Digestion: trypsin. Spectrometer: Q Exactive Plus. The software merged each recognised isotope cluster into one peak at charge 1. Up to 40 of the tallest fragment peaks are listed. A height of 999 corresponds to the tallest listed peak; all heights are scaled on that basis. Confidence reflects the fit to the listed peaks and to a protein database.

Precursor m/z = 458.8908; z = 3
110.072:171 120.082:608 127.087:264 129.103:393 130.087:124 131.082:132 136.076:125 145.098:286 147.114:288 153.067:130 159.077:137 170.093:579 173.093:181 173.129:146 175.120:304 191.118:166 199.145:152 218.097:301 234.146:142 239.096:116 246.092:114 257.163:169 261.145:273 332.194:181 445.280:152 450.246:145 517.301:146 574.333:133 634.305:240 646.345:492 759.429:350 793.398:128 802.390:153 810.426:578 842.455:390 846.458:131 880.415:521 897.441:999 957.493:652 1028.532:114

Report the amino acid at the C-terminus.
K, lysine.

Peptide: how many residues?
Length: 13 residues.

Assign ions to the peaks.
147.114 -> y1, 131.082 -> y2^2, 332.194 -> y3, 445.280 -> y4, 810.426 -> y8, 957.493 -> y9, 1028.532 -> y10, 246.092 -> b2, 129.103 -> y1-H2O, 130.087 -> y1-NH3, 793.398 -> y8-NH3, 218.097 -> a2, 110.072 -> immonium H, 120.082 -> immonium F

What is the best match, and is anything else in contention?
{"NMTAFGNGHIANK": "99%"}

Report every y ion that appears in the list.
y1, y2, y3, y4, y8, y9 and y10.

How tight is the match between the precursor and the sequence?
The calculated m/z equals 458.8909; accordingly, the error equals -0.3 ppm.

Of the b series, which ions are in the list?
b2.